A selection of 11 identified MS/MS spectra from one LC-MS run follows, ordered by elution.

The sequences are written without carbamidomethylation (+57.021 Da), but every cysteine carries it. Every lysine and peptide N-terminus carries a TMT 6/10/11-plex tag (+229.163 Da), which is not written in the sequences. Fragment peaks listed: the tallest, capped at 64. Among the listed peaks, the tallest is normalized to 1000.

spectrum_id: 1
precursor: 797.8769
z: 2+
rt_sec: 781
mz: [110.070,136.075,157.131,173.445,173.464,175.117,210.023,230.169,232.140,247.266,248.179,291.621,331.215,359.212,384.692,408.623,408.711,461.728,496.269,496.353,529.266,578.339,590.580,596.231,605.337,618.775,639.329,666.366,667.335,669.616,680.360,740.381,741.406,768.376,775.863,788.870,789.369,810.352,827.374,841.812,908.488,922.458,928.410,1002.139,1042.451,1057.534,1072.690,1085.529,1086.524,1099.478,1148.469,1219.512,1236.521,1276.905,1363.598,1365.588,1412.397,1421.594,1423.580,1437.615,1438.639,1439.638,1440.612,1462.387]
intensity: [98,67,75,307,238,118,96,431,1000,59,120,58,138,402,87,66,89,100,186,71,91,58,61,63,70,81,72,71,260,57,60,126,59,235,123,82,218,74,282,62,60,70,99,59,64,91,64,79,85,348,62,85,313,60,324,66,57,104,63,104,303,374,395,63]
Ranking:
1. EHGNTPGYYDGR (confidence 0.99)
Fragment ions: H immonium = 110.070, Y immonium = 136.075, y1 = 175.117, whole tag = 230.169, y2 = 232.140, a1 = 331.215, b1 = 359.212, b7++ = 461.728, b2 = 496.269, int PGYYD = 596.231, y11++ = 618.775, b4 = 667.335, a5 = 740.381, b5 = 768.376, p-H2O++ = 788.870, p-NH3++ = 789.369, y7-NH3 = 810.352, y7 = 827.374, b7 = 922.458, y8 = 928.410, y9 = 1042.451, b8 = 1085.529, b8 isotope = 1086.524, y10 = 1099.478, y11-NH3 = 1219.512, y11 = 1236.521, b10 = 1363.598

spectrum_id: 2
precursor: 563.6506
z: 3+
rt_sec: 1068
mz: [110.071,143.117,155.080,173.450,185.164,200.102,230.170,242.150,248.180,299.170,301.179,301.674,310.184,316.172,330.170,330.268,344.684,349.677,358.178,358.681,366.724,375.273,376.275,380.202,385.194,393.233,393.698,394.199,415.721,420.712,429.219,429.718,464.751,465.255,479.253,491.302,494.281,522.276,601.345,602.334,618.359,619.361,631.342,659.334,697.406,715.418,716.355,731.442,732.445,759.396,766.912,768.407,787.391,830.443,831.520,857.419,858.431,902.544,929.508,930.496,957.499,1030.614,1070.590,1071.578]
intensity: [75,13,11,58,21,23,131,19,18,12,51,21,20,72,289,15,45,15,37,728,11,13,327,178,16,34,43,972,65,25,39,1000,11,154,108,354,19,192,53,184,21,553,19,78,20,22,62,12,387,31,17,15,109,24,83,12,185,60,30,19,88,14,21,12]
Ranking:
1. YEHGAAVIQDK (confidence 0.99)
Fragment ions: H immonium = 110.071, int GAA = 200.102, whole tag = 230.170, int IQ = 242.150, int GAAV = 299.170, y3-H2O++ = 301.179, y3-NH3++ = 301.674, y3++ = 310.184, b3++ = 330.170, b4-H2O++ = 349.677, b4++ = 358.681, y4++ = 366.724, y1 = 376.275, b5-H2O++ = 385.194, b1 = 393.233, b5++ = 394.199, b6-H2O++ = 420.712, b6++ = 429.718, b7++ = 479.253, y2 = 491.302, a2 = 494.281, b2 = 522.276, y3-H2O = 601.345, y3-NH3 = 602.334, y3 = 619.361, a3 = 631.342, b3 = 659.334, y4-NH3 = 715.418, b4 = 716.355, y4 = 732.445, a5 = 759.396, b5 = 787.391, y5 = 831.520, b6 = 858.431, y6 = 902.544, a7 = 929.508, b7 = 957.499, y8 = 1030.614, b8 = 1070.590

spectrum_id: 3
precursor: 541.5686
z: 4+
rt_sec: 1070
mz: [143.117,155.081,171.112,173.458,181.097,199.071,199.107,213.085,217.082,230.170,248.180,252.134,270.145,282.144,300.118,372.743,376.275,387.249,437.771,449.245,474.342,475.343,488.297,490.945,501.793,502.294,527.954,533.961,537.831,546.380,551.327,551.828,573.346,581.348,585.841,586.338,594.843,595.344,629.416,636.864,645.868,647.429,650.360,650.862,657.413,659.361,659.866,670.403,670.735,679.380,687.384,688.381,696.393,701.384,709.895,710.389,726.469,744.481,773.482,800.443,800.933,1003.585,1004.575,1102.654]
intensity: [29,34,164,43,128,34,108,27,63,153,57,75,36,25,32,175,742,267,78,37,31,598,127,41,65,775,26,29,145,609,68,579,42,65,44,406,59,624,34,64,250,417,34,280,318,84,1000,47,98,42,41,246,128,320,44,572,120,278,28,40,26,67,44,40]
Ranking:
1. KADTEVSETPTAVK (confidence 0.99)
Fragment ions: int AV-CO = 143.117, int AV = 171.112, int TP-H2O = 181.097, int DT-H2O = 199.071, int TP = 199.107, int DT = 217.082, whole tag = 230.170, int PTA-H2O = 252.134, int PTA = 270.145, y5++ = 372.743, y1 = 376.275, b3++ = 387.249, b4++ = 437.771, y2 = 475.343, b5++ = 502.294, y3 = 546.380, b6++ = 551.828, b7-H2O++ = 586.338, b7++ = 595.344, y4-H2O = 629.416, y4 = 647.429, b8-H2O++ = 650.862, b8++ = 659.866, b9-H2O++ = 701.384, b9++ = 710.389, y5-H2O = 726.469, y5 = 744.481, b11-NH3++ = 800.933, b5 = 1003.585, b6 = 1102.654

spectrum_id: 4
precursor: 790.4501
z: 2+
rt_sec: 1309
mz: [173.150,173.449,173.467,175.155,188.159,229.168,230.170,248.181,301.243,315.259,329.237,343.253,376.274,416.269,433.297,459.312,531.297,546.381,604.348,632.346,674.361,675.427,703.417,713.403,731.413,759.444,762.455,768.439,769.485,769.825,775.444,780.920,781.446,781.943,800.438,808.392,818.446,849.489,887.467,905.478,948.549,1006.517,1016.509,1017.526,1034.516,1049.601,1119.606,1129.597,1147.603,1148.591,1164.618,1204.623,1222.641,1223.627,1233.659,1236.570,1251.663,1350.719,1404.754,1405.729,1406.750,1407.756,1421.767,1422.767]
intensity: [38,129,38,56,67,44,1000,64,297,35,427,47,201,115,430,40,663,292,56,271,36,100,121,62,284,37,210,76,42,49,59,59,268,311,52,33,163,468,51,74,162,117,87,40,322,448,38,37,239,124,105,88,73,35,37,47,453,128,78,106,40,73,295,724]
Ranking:
1. VSDTVSSEIGK (confidence 0.99)
Fragment ions: whole tag = 230.170, a1 = 301.243, b1 = 329.237, y1 = 376.274, b2 = 416.269, y2 = 433.297, b3 = 531.297, y3 = 546.381, a4 = 604.348, b4 = 632.346, y4 = 675.427, a5 = 703.417, b5-H2O = 713.403, b5 = 731.413, y5 = 762.455, p-H2O++ = 781.446, p-NH3++ = 781.943, b6-H2O = 800.438, b6 = 818.446, y6 = 849.489, b7-H2O = 887.467, b7 = 905.478, y7 = 948.549, b8-H2O = 1016.509, b8 = 1034.516, y8 = 1049.601, a9 = 1119.606, b9-H2O = 1129.597, b9 = 1147.603, y9 = 1164.618, b10 = 1204.623, y10-H2O = 1233.659, y10 = 1251.663

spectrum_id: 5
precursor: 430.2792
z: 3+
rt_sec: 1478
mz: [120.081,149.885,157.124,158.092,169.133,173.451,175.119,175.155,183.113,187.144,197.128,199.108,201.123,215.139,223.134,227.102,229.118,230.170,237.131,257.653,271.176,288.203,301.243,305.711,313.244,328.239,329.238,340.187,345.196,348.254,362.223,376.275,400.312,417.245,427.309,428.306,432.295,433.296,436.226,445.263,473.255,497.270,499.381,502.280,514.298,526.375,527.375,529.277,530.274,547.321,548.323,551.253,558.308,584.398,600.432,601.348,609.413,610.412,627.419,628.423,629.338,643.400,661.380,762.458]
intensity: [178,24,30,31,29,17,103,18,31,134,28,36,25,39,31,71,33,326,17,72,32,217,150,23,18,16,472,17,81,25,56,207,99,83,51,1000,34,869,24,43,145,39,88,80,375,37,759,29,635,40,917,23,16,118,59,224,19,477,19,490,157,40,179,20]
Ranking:
1. VVVTLDGK (confidence 0.99)
Fragment ions: int VT-H2O = 183.113, int TL-CO = 187.144, int TL-H2O = 197.128, int VT = 201.123, int TL = 215.139, int LD = 229.118, whole tag = 230.170, a1 = 301.243, b1 = 329.238, y1 = 376.275, a2 = 400.312, b2 = 428.306, y2 = 433.296, a3 = 499.381, b3 = 527.375, y3 = 548.323, a4 = 600.432, b4-H2O = 610.412, b4 = 628.423, y4-H2O = 643.400, y5 = 762.458

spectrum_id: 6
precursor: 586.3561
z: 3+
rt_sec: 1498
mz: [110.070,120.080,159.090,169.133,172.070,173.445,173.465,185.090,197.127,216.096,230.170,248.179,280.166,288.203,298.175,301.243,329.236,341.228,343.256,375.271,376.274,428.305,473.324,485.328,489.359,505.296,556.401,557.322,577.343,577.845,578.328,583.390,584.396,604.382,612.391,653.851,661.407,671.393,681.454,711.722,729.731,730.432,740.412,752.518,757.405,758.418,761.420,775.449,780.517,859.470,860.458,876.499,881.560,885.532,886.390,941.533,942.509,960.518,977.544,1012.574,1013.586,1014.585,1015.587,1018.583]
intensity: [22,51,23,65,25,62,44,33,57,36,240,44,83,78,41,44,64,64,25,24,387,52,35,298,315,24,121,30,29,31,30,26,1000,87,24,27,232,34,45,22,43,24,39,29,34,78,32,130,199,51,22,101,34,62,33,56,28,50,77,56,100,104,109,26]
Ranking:
1. VVGVPVTTNGDLK (confidence 0.99)
Fragment ions: int VP-CO = 169.133, int NG = 172.070, int VP = 197.127, int TN = 216.096, whole tag = 230.170, int PVT-H2O = 280.166, int PVT = 298.175, a1 = 301.243, b1 = 329.236, y1 = 376.274, b2 = 428.305, b3 = 485.328, y2 = 489.359, a4 = 556.401, y9-H2O++ = 578.328, b4 = 584.396, y3 = 604.382, y4 = 661.407, b5 = 681.454, a6 = 752.518, y5-NH3 = 758.418, y5 = 775.449, b6 = 780.517, y6-NH3 = 859.470, y6 = 876.499, b7 = 881.560, y7-NH3 = 960.518, y7 = 977.544

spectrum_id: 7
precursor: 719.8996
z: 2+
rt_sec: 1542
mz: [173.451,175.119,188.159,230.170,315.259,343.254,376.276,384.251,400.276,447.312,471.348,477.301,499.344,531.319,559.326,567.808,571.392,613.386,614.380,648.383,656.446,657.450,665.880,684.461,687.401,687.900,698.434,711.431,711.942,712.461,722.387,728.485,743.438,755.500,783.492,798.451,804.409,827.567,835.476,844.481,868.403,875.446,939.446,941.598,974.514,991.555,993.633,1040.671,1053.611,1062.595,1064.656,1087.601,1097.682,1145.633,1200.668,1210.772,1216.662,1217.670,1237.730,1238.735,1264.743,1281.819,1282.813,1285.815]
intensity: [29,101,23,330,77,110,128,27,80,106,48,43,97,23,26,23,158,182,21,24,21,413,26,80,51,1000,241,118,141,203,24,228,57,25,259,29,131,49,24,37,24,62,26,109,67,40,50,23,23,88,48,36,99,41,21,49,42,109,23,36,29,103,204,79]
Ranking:
1. M(+15.99)AFTGDAVLIR (confidence 0.90)
Fragment ions: y1 = 175.119, whole tag = 230.170, y5 = 571.392, p-CH4SO++ = 687.900, y7 = 743.438, b6-CH4SO = 804.409, y8 = 844.481, b6 = 868.403, b7-CH4SO = 875.446, b7 = 939.446, y9-NH3 = 974.514, y9 = 991.555, y10 = 1062.595, b9-CH4SO = 1087.601
Probable second peptide in the scan: LGVNVAPIAK [z=2] - y1 = 376.276, b2 = 400.276, y2 = 447.312, b3 = 499.344, b4 = 613.386, y4 = 657.450, y5 = 728.485, b6 = 783.492, y7 = 941.598, b8 = 993.633, y8 = 1040.671, y9 = 1097.682

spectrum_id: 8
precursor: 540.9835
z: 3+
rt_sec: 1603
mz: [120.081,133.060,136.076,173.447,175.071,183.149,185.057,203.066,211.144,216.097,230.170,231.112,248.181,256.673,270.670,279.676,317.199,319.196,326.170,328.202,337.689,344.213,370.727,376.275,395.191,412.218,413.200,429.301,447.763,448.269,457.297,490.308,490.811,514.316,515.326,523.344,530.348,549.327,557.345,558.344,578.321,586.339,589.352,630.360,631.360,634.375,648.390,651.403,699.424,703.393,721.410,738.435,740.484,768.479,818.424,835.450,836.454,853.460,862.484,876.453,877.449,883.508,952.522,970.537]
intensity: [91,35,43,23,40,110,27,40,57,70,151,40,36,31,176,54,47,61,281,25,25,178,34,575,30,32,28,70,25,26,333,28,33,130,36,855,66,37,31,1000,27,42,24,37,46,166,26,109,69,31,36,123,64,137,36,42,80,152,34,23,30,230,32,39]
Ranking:
1. NLTPLDSQFK (confidence 0.99)
Fragment ions: F immonium = 120.081, int DS-CO = 175.071, int PL-CO = 183.149, int DS-H2O = 185.057, int DS = 203.066, int PL = 211.144, int SQ = 216.097, whole tag = 230.170, int PLD = 326.170, b1 = 344.213, y1 = 376.275, int PLDS = 413.200, a2 = 429.301, b2 = 457.297, y2 = 523.344, a3 = 530.348, b3 = 558.344, y9-H2O++ = 630.360, y3-NH3 = 634.375, y3 = 651.403, y4-NH3 = 721.410, y4 = 738.435, a5 = 740.484, b5 = 768.479, y5-H2O = 835.450, y5 = 853.460, b6 = 883.508, b7-H2O = 952.522, b7 = 970.537

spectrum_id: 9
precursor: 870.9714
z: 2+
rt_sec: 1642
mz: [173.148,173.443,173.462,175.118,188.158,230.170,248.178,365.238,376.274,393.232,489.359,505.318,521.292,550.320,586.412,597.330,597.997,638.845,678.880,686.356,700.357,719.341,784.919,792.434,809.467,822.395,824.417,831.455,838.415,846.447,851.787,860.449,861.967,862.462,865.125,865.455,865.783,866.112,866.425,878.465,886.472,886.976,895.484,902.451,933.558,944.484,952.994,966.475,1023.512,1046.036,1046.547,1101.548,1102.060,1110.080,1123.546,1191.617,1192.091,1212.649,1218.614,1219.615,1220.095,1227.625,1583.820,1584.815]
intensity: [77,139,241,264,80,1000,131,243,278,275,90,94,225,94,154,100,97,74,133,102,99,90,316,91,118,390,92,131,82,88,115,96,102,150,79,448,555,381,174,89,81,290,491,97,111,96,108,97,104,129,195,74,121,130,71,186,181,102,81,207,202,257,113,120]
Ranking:
1. NCTNFGSLIEK (confidence 0.90)
Fragment ions: whole tag = 230.170, y1 = 376.274, y2 = 505.318, b4 = 719.341, p-H2O++ = 861.967, p-NH3++ = 862.462, b8 = 1123.546, b9-H2O = 1218.614, b9-NH3 = 1219.615

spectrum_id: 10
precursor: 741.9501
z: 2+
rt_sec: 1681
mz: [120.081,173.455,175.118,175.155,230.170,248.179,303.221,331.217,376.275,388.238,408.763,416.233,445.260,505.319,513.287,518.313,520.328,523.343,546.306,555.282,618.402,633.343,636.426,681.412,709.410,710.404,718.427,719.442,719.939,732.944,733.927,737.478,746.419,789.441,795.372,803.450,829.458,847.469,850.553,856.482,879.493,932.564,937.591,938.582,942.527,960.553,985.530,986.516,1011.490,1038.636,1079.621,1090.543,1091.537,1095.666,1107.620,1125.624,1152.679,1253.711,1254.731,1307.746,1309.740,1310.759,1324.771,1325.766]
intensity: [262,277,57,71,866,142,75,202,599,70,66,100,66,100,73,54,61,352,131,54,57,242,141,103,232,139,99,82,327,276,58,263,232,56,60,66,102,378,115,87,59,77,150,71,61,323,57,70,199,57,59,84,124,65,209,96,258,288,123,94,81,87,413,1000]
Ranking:
1. TGGTSLTLFK (confidence 0.99)
Fragment ions: F immonium = 120.081, whole tag = 230.170, a1 = 303.221, b1 = 331.217, y1 = 376.275, b2 = 388.238, b3 = 445.260, a4 = 518.313, y2 = 523.343, b4 = 546.306, b5 = 633.343, y3 = 636.426, a6 = 718.427, p-H2O++ = 732.944, y4 = 737.478, b6 = 746.419, b7-H2O = 829.458, b7 = 847.469, y5 = 850.553, a8 = 932.564, y6 = 937.591, b8 = 960.553, y7 = 1038.636, a9 = 1079.621, y8 = 1095.666, b9 = 1107.620, y9 = 1152.679

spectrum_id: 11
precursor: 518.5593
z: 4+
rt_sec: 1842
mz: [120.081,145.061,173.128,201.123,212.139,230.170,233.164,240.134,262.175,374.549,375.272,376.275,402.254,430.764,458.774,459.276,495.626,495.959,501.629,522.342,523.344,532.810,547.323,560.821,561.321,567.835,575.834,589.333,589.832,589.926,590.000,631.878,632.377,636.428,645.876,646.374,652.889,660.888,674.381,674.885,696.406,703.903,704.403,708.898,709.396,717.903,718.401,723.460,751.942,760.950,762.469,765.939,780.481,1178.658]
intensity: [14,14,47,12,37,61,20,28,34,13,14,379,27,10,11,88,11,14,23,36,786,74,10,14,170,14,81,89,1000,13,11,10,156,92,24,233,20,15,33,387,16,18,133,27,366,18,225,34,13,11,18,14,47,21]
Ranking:
1. KSEGGFGGLGSLFK (confidence 0.99)
Fragment ions: F immonium = 120.081, int GS = 145.061, int SL-CO = 173.128, int SL = 201.123, whole tag = 230.170, y2++ = 262.175, y1 = 376.275, b3++ = 402.254, b4++ = 430.764, b5++ = 459.276, y2 = 523.344, b6++ = 532.810, b7++ = 561.321, b8++ = 589.832, y3 = 636.428, b9++ = 646.374, b10++ = 674.885, b11-H2O++ = 709.396, b11++ = 718.401, y4 = 723.460, y5-H2O = 762.469, b12-H2O++ = 765.939, y5 = 780.481, b8 = 1178.658

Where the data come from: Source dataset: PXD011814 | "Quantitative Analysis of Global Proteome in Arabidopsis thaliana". Species sampled: Arabidopsis thaliana. Quantitative proteomics of Arabidopsis thaliana seedlings comparing the gr1 mutant with wild type. Samples were TMT 6-plex labelled, pooled and fractionated by high pH reverse-phase HPLC, so each run is one fraction of the mixed sample. Liquid nitrogen grinding, urea lysis, TCA precipitation, trypsin digestion, TMT 6-plex labelling, high pH RP-HPLC into 18 fractions, nanoLC-MS/MS on Q Exactive with EASY-nLC 1000. Sample conditions: material: seedling. Proteins were cut into peptides with trypsin. MS/MS on Q Exactive, fragmentation by HCD.